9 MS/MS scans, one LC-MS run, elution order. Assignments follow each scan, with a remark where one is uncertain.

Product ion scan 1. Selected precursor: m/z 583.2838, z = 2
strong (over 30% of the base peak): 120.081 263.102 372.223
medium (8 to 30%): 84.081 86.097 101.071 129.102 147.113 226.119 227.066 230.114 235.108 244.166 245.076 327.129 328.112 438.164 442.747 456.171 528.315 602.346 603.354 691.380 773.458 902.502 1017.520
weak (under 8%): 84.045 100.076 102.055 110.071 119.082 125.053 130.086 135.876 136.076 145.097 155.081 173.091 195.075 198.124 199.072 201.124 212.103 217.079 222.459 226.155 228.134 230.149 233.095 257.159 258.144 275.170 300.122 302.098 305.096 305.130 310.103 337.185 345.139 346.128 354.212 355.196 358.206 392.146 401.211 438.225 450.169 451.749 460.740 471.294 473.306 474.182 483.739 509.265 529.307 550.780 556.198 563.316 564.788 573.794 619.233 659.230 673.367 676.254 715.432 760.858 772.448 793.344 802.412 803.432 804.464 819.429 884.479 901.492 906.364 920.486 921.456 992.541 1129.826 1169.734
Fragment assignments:
ion	m/z
y1	147.113
y2	275.170
y3	372.223
y4	471.294
y5	528.315
y6	691.380
y7	819.429
y8	920.486
y8++	460.740
b2	245.076
b3	346.128
b4	474.182
b7	793.344
y1-H2O	129.102
y1-NH3	130.086
y2-H2O	257.159
y2-NH3	258.144
y3-H2O	354.212
y3-NH3	355.196
y7-NH3	802.412
b2-H2O	227.066
b3-H2O	328.112
b4-H2O	456.171
b5-H2O	619.233
b6-H2O	676.254
a1	102.055
a2	217.079
internal-DTQ-H2O	327.129
internal-DTQ	345.139
Imm-E-H2O	84.045
Imm-K-NH3	84.081
Imm-Q	101.071
Imm-Y	136.076
Leading candidate: EDTQYGVPQK as its M+1 isotope (very strong)
PTMs: none | Calculated monoisotopic mass: 1163.5459 Da | Matched intensity: 47% | Bond coverage: 8 of 9 | Measured neutral mass: 1164.553 Da (M+1 peak)

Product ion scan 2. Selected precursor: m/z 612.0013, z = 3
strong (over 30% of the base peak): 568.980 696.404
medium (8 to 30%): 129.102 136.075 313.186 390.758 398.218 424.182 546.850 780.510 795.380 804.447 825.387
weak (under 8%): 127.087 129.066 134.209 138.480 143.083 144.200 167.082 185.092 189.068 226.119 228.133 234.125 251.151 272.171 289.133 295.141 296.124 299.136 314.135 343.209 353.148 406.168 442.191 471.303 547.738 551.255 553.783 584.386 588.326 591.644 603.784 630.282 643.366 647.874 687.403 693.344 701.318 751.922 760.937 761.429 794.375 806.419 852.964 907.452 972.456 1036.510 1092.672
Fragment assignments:
ion	m/z
y2	272.171
y4	471.303
y5	584.386
y7	780.510
y7++	390.758
y10	1092.672
y10++	546.850
y12++	647.874
y13++	696.404
y14++	760.937
y15++	804.447
y16++	852.964
y16+++	568.980
b2	129.066
b3	226.119
b5	442.191
y13-H2O++	687.403
y14-H2O++	751.922
b4-H2O	295.141
b5-H2O	424.182
internal-PS-H2O	167.082
internal-PS	185.092
internal-PSE-H2O	296.124
internal-PSK	313.186
internal-PSE	314.135
Leading candidate: AGPSEPSDPSKPVIAKPR as its M+1 isotope (very strong)
PTMs: none | Calculated monoisotopic mass: 1831.9792 Da | Matched intensity: 67% | Bond coverage: 10 of 17 | Measured neutral mass: 1832.982 Da (M+1 peak)

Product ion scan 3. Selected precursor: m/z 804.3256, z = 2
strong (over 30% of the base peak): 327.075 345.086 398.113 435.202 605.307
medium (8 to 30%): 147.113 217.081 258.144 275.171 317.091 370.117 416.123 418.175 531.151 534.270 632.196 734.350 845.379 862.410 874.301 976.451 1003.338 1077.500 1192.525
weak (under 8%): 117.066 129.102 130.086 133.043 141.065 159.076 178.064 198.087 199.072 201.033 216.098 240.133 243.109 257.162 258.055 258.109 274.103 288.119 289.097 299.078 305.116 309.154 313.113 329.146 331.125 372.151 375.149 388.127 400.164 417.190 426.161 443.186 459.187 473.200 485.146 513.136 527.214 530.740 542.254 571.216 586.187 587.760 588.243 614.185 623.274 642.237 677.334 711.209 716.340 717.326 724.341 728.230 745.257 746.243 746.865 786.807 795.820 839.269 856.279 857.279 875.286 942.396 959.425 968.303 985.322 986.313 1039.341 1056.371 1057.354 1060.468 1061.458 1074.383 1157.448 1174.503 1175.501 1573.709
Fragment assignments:
ion	m/z
y1	147.113
y2	275.171
y3	435.202
y4	534.270
y5	605.307
y6	734.350
y7	862.410
y8	976.451
y9	1077.500
y10	1192.525
b2	201.033
b3	258.055
b4	345.086
b5	416.123
b6	531.151
b7	632.196
b8	746.243
b9	874.301
b10	1003.338
b11	1074.383
y1-H2O	129.102
y1-NH3	130.086
y2-H2O	257.162
y2-NH3	258.144
y3-H2O	417.190
y3-NH3	418.175
y6-H2O	716.340
y6-NH3	717.326
y7-NH3	845.379
y8-NH3	959.425
y9-NH3	1060.468
y9-NH3++	530.740
y10-NH3	1175.501
y10-H2O++	587.760
y11-H2O++	623.274
b4-H2O	327.075
b5-H2O	398.113
b6-H2O	513.136
b7-H2O	614.185
b8-H2O	728.230
b9-NH3	857.279
b10-H2O	985.322
b10-NH3	986.313
b11-H2O	1056.371
b11-NH3	1057.354
a4	317.091
a5	388.127
internal-SA-H2O	141.065
internal-SA	159.076
internal-TN-H2O	198.087
internal-DT-H2O	199.072
internal-TN	216.098
internal-DT	217.081
internal-NQ	243.109
internal-QE	258.109
internal-SAD	274.103
internal-ADT	288.119
internal-C(cam)Q	289.097
internal-DTN-H2O	313.113
internal-QEA	329.146
internal-DTN	331.125
internal-NQE	372.151
internal-SADT	375.149
internal-NQEA	443.186
internal-TNQE	473.200
Imm-C(cam)	133.043
Leading candidate: C(pyrocam)GGSADTNQEAVC(cam)QK (moderate)
Measured neutral mass: 1606.637 Da

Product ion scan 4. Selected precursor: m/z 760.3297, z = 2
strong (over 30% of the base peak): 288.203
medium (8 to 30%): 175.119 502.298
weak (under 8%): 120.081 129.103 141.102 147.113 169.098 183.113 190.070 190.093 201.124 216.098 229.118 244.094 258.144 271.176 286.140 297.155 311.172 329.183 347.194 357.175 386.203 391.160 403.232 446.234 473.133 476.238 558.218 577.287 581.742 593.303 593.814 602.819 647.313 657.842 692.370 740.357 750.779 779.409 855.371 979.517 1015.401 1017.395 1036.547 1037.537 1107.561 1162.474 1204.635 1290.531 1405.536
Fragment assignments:
ion	m/z
y1	147.113
y3	347.194
y4	476.238
y5	577.287
y6	740.357
y7	855.371
y8	1015.401
y9	1162.474
y9++	581.742
y11	1290.531
y12	1405.536
b2	229.118
b3	286.140
b4	357.175
y1-H2O	129.103
y3-H2O	329.183
a2	201.124
a3	258.144
internal-DGA	244.094
internal-DGAF	391.160
Imm-F	120.081
Leading candidate: LDGAFC(cam)DYTEAEK as its M+1 isotope (very strong)
PTMs: carbamidomethylation on C6 | Calculated monoisotopic mass: 1517.6344 Da | Matched intensity: 25% | Bond coverage: 11 of 12 | Measured neutral mass: 1518.645 Da (M+1 peak)

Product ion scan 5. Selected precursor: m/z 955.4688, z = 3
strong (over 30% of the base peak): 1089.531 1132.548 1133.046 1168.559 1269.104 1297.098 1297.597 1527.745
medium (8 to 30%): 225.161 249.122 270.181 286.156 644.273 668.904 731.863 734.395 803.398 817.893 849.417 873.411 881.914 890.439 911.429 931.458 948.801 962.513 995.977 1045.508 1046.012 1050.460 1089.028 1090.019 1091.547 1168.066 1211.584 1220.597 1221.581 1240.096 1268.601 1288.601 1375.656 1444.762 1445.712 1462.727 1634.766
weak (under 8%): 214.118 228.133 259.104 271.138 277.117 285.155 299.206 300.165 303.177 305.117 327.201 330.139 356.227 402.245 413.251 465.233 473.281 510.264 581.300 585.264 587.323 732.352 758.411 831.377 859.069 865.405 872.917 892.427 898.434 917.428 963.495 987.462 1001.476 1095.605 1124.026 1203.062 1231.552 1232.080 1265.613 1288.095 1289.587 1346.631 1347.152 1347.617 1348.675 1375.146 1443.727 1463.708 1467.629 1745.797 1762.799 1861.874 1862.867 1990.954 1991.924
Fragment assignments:
ion	m/z
y2	303.177
y3	402.245
y4	473.281
y5	587.323
y6	734.395
y7	849.417
y8	962.513
y9	1091.547
y10	1220.597
y11	1348.675
y12	1462.727
y12++	731.863
y14	1634.766
y14++	817.893
y15++	881.914
y16	1861.874
y16++	931.458
y17	1990.954
y17++	995.977
y18++	1045.508
y19++	1089.028
y20++	1132.548
y21++	1168.066
y22++	1211.584
y23++	1240.096
y24++	1268.601
y25++	1297.098
y26++	1346.631
y27++	1375.146
b3	270.181
b4	327.201
b12	1001.476
y2-NH3	286.156
y12-NH3	1445.712
y15-NH3	1745.797
y15-H2O++	872.917
y15-NH3++	873.411
y17-NH3++	987.462
y20-NH3++	1124.026
y22-NH3++	1203.062
y23-NH3++	1231.552
y25-H2O++	1288.095
y25-NH3++	1288.601
b7-H2O	510.264
b8-H2O	581.300
a4	299.206
p-H2O+++	948.801
internal-GVG	214.118
internal-VQ	228.133
internal-GGGS	259.104
internal-GVGG	271.138
internal-VQG	285.155
y18++ 13C	1046.012
y19++ 13C	1089.531
y20++ 13C	1133.046
y21++ 13C	1168.559
y24++ 13C	1269.104
y25++ 13C	1297.597
y27++ 13C	1375.656
y16 13C	1862.867
Leading candidate: IGVGGGSASSVEVQGDNKEELDFNAVQR as its M+2 isotope (very strong)
PTMs: none | Calculated monoisotopic mass: 2861.3791 Da | Matched intensity: 74% | Bond coverage: 25 of 27 | Measured neutral mass: 2863.385 Da (M+2 peak)

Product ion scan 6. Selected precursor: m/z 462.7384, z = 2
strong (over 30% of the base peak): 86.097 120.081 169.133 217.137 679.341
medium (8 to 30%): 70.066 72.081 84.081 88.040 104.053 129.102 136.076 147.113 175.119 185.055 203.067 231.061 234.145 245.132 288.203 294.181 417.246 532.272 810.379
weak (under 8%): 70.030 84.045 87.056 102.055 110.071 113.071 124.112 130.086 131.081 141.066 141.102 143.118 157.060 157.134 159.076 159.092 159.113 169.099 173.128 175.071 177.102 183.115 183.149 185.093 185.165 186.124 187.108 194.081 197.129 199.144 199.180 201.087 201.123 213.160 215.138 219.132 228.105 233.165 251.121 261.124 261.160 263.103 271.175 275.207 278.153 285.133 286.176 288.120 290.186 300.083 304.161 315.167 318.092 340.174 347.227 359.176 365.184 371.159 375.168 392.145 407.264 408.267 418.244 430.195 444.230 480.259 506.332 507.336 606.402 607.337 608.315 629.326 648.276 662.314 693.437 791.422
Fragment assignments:
ion	m/z
y1	175.119
y2	288.203
y3	417.246
y4	532.272
y5	679.341
y5++	340.174
y6	810.379
b2	245.132
y2-NH3	271.175
y5-NH3	662.314
a2	217.137
internal-FD	263.103
internal-FDE	392.145
Imm-E-H2O	84.045
Imm-L/I	86.097
Imm-D	88.040
Imm-E	102.055
Imm-M	104.053
Imm-F	120.081
Leading candidate: LMFDELR as its M+1 isotope (very strong)
PTMs: none | Calculated monoisotopic mass: 922.4582 Da | Matched intensity: 46% | Bond coverage: 6 of 6 | Measured neutral mass: 923.462 Da (M+1 peak)

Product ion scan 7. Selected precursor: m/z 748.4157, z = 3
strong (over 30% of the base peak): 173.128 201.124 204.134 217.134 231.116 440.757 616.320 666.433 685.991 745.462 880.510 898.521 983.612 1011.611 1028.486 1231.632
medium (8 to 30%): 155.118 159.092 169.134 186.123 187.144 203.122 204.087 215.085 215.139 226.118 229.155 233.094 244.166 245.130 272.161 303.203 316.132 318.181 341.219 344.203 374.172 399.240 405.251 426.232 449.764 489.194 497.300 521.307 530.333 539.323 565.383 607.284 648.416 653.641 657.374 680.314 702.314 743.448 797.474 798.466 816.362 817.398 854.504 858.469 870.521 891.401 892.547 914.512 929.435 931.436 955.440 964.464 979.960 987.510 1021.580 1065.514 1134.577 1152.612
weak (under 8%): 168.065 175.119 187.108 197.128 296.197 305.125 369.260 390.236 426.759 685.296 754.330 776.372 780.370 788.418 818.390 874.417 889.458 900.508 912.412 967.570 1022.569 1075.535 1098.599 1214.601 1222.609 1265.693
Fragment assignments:
ion	m/z
y2	204.134
y3	303.203
y5	530.333
y7	743.448
y8	858.469
y9	987.510
y10	1134.577
y11	1231.632
y11++	616.320
b3	369.260
b5	565.383
b6	666.433
b7	797.474
b7++	399.240
b8	898.521
b8++	449.764
b9	1011.611
y2-H2O	186.123
y2-NH3	187.108
y11-NH3	1214.601
b6-H2O	648.416
b7-H2O++	390.236
b8-H2O	880.510
b8-H2O++	440.757
b9-H2O++	497.300
a8	870.521
a9	983.612
internal-VPV	296.197
internal-PFE	374.172
internal-PFEDNV	702.314
Leading candidate: LRVPVTMTLPFEDNVNIVGK as its M+1 isotope (very strong)
PTMs: none | Calculated monoisotopic mass: 2241.2191 Da | Matched intensity: 45% | Bond coverage: 13 of 19 | Measured neutral mass: 2242.225 Da (M+1 peak)

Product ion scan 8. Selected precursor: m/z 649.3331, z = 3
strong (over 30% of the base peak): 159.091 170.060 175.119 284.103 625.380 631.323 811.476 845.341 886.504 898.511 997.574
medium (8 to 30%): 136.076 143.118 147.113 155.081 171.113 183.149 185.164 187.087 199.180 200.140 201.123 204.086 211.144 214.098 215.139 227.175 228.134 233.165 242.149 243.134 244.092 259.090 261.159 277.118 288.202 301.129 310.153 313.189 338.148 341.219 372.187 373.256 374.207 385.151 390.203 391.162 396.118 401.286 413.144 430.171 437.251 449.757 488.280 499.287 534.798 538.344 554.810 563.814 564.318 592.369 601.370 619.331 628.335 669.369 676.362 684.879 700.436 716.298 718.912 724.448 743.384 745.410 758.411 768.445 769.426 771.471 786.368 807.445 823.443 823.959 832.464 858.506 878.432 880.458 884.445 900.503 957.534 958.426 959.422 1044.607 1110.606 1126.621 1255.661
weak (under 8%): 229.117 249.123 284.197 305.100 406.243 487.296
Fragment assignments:
ion	m/z
y1	175.119
y2	288.202
y3	401.286
y4	538.344
y5	625.380
y5++	313.189
y6	724.448
y7	811.476
y7++	406.243
y8	898.511
y8++	449.757
y9	997.574
y9++	499.287
y10	1126.621
y10++	563.814
y11	1255.661
y11++	628.335
y12++	684.879
y13++	758.411
b2	301.129
b3	430.171
y4-NH3++	261.159
y10-H2O++	554.810
y11-H2O++	619.331
y12-NH3++	676.362
b2-NH3	284.103
b3-NH3	413.144
internal-LI-CO	199.180
internal-EV-CO	201.123
internal-LE-CO	215.139
internal-LI	227.175
internal-EV	229.117
internal-LE	243.134
internal-NE	244.092
internal-EF-CO	249.123
internal-EE	259.090
internal-EF	277.118
internal-EFL	390.203
internal-NEF	391.162
internal-VSHL	437.251
Imm-W	159.091
y10++ 13C	564.318
Leading candidate: WNEFLEEVSSVSHLIR as its M+1 isotope (very strong)
PTMs: none | Calculated monoisotopic mass: 1943.9741 Da | Matched intensity: 50% | Bond coverage: 14 of 15 | Measured neutral mass: 1944.977 Da (M+1 peak)

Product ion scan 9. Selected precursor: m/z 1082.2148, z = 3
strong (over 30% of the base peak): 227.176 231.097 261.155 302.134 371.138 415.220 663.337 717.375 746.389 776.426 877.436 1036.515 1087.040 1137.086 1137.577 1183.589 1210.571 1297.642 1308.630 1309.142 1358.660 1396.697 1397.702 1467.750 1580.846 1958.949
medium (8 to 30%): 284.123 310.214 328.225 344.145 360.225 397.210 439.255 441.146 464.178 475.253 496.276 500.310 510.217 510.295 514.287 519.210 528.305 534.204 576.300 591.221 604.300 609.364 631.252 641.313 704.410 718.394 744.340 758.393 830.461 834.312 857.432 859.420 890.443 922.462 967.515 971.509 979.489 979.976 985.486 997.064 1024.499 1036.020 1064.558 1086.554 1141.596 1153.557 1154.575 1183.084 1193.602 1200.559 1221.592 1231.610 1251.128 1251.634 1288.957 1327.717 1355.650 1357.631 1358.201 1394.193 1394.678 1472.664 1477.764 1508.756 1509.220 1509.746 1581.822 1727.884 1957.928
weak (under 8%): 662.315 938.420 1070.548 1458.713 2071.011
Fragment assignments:
ion	m/z
y2	261.155
y3	360.225
y4	475.253
y5	604.300
y6	717.375
y7	830.461
y8	967.515
y11	1297.642
y12	1396.697
y13	1467.750
y14	1580.846
y15	1727.884
y17	1957.928
y17++	979.489
y18	2071.011
y18++	1036.020
y19++	1086.554
y20++	1137.086
y21++	1193.602
y22++	1251.128
y23++	1308.630
y27++	1508.756
b2	227.176
b3	328.225
b5	528.305
b8	857.432
y9-NH3	1064.558
b3-H2O	310.214
b4-H2O	439.255
b5-H2O	510.295
b6-H2O	609.364
b11-H2O	1154.575
a5	500.310
internal-TEA-H2O	284.123
internal-TEA	302.134
internal-DDI	344.145
internal-LTEA	415.220
y18++ 13C	1036.515
y22++ 13C	1251.634
y23++ 13C	1309.142
y12 13C	1397.702
Leading candidate: ILTEAVDDITTIDDFLAVSENHILEDVNK as its M+2 isotope (strong); else ILTEAVDDITTIDDFLAVSEN(deam)HILEDVNK as its M+1 isotope (very weak)
PTMs: none | Calculated monoisotopic mass: 3241.6242 Da | Matched intensity: 51% | Bond coverage: 22 of 28 | Measured neutral mass: 3243.623 Da (M+2 peak)

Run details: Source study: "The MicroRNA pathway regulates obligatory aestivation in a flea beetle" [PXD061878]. The sample was prepared from Psylliodes chrysocephalus. Conditions of this sample: material: whole body, adult females (pool of 4). Protein digestion was performed with trypsin. How were the spectra acquired? On Q Exactive, using HCD.